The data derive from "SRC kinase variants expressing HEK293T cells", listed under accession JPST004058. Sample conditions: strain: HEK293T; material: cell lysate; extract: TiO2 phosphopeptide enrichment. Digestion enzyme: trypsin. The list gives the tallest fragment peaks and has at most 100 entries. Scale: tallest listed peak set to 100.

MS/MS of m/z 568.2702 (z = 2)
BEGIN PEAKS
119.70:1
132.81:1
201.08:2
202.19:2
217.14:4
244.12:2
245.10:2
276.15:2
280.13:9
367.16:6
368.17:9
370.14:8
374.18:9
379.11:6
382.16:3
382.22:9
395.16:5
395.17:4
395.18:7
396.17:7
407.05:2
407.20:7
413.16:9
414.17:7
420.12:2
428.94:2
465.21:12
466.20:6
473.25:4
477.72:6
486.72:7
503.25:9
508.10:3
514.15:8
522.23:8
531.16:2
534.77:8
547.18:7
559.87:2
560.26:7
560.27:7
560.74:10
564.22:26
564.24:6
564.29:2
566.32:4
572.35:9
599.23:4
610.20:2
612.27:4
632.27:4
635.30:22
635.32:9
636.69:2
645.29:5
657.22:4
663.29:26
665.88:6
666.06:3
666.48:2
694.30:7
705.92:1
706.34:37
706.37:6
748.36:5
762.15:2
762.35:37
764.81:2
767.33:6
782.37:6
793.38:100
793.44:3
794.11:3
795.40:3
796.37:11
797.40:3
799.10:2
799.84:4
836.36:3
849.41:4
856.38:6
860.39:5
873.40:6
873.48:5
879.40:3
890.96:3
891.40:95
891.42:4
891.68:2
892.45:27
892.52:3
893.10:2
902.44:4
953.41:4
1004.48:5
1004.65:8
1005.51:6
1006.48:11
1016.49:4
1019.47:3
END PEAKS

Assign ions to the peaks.
- y2, 276.15
- y3, 407.20
- y4, 522.23
- y5, 635.30
- y6, 706.34
- y7, 793.38
- y8, 892.45
- y9, 1006.48
- b8, 860.39
- b4-NH3, 413.16

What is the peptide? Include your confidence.
- ENVSALDMEK	95%